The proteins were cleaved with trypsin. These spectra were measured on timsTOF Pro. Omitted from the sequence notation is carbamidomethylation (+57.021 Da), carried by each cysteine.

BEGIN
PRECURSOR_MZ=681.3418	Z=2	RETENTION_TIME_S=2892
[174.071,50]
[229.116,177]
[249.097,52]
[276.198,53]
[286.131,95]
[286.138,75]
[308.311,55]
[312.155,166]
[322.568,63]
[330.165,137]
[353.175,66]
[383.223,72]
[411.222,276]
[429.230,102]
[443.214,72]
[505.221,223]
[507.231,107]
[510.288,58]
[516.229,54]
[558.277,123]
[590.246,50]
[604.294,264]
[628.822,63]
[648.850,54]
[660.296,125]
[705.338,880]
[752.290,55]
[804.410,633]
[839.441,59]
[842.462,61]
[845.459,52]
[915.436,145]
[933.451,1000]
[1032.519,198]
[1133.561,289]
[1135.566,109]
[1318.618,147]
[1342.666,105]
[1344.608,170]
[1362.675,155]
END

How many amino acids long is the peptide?
12 residues.

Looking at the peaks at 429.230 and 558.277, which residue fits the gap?
gap=129.047; residue=glutamate (E); residue mass=129.043

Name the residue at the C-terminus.
K (lysine).

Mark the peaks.
505.221 y4
604.294 y5
705.338 y6
353.175 y6++
804.410 y7
933.451 y8
1032.519 y9
1133.561 y10
229.116 b2
330.165 b3
429.230 b4
558.277 b5
915.436 y8-H2O
312.155 b3-H2O
411.222 b4-H2O
839.441 b8-H2O

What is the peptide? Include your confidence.
DITVEVTVDDQK
Assignment confidence: confident, 99%

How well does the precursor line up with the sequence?
m/z calculated: 681.3434. Resulting error: -2.3 ppm.

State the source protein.
Complement C4 (LOC106573398, A0ABM3EVL7, Salmo salar), residues 430 to 441; it is shared, with other genes numbering 2.

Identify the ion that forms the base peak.
Identity of m/z 933.451: y8 - the last 8 residues (EVTVDDQK), charge 1+.

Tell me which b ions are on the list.
b2, b3, b4 and b5.